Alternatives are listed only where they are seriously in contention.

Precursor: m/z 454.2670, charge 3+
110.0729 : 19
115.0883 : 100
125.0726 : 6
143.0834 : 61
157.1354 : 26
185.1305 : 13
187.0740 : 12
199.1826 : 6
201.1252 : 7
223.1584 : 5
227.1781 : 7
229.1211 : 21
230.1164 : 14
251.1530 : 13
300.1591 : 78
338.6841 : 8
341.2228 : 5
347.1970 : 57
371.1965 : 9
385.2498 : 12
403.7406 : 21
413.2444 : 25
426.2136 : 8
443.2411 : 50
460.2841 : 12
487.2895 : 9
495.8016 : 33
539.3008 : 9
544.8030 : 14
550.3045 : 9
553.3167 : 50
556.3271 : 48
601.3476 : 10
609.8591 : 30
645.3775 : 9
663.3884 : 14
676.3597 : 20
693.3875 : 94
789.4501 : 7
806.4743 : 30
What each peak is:
110.0729 → imm(H)
115.0883 → a2
125.0726 → b2-H2O
143.0834 → b2
157.1354 → AL-CO internal
185.1305 → AL internal
187.0740 → DA internal
199.1826 → LI-CO internal
201.1252 → LD-CO internal
223.1584 → IH-CO internal
227.1781 → LI internal
229.1211 → LD internal
230.1164 → y2
251.1530 → IH internal
300.1591 → ALD internal
338.6841 → y6-NH3^2+
347.1970 → y6^2+
371.1965 → b4
403.7406 → y7^2+
413.2444 → LDAL internal
426.2136 → y4-NH3
443.2411 → y4
460.2841 → y8^2+
487.2895 → y9-NH3^2+
495.8016 → y9^2+
539.3008 → y5-NH3
544.8030 → y10-NH3^2+
553.3167 → y10^2+
556.3271 → y5
601.3476 → y11-NH3^2+
609.8591 → y11^2+
645.3775 → y12^2+
676.3597 → y6-NH3
693.3875 → y6
789.4501 → y7-NH3
806.4743 → y7
Rank 1: AALDALIHIGRPN
Probability correct: 0.99
PTMs: none; Molecular formula: C60H101N19O17; Monoisotopic mass: 1359.7623 Da; Mass error: +12.4 ppm; Cleavages seen: 10 of 12; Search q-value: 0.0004; Measured neutral mass: 1359.779 Da; Peptide ends: one end was not made by the enzyme; Order not fixed by the main ion series: G10-R11, P12-N13

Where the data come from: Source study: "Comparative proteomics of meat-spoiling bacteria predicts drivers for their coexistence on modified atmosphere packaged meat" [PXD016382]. The sample: material: bacterial cells; medium: meat simulation medium; time: exponential growth phase. The proteins were cleaved with trypsin. Instrument: Q Exactive HF-X; fragmentation: HCD.